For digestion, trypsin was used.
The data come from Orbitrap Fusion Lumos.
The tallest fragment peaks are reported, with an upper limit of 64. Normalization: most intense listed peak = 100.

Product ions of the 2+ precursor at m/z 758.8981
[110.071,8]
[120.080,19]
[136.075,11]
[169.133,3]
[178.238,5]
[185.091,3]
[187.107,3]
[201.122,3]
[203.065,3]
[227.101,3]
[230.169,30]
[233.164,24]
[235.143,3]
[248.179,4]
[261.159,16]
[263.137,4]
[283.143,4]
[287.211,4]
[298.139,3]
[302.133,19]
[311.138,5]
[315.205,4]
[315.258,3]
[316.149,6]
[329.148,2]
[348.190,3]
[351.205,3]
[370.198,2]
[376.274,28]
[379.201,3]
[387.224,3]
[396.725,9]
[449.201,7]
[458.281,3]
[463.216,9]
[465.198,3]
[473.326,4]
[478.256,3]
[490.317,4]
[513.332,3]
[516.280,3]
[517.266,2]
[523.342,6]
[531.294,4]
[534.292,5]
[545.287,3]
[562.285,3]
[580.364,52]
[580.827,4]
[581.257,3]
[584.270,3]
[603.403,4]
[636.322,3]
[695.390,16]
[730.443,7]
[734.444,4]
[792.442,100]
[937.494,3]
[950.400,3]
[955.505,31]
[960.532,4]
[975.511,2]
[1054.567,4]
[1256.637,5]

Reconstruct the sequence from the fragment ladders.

The 2+ precursor ion, m/z 758.8981, has neutral mass 1515.782 Da.

Reading from the C-terminal end, the y series starts at water plus a proton (19.018):
y1 376.274: +357.256 = K(+229.16)
y2 523.342: +147.068 = F
y3 580.364: +57.022 = G
y4 695.390: +115.026 = D
y5 792.442: +97.052 = P
y6 955.505: +163.063 = Y
y7 1054.567: +99.062 = V
y9 1256.637: +202.070 = a gap that fits A + M, or D + S (order open)
Last y ion to whole peptide (MH+): 260.15 = a gap that fits F + L/I (order open)

Starting from a proton (1.007), the b series reads from the N-terminus:
b2 261.159: +260.152 = a gap that fits F + L/I (order open)
b3 348.190: +87.031 = S
b4 463.216: +115.026 = D
b5 562.285: +99.069 = V

Combined: (260.152 Da)SDVYPDGFK(tmt). These steps give only the mass of each gap.

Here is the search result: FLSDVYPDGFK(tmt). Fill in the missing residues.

260.152: FL, 260.152 by calculation
Peptide mass: 1515.781 Da (calculated).

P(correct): 0.99
Marked peaks:
y5	792.442
y3	580.364
y6	955.505
whole tag	230.169
y1	376.274
a2	233.164
immonium F	120.080
SDV internal	302.133
y4	695.390
b2	261.159
immonium Y	136.075
b4	463.216
y5(2+)	396.725
y2	523.342
LSD internal	316.149
y9	1256.637
a5	534.292
VY internal	263.137
y7	1054.567
SD internal	203.065
y6-H2O	937.494
y6(2+)	478.256
b3	348.190
LSD-H2O internal	298.139
LS internal	201.122
VY-CO internal	235.143
b5	562.285
SDVY internal	465.198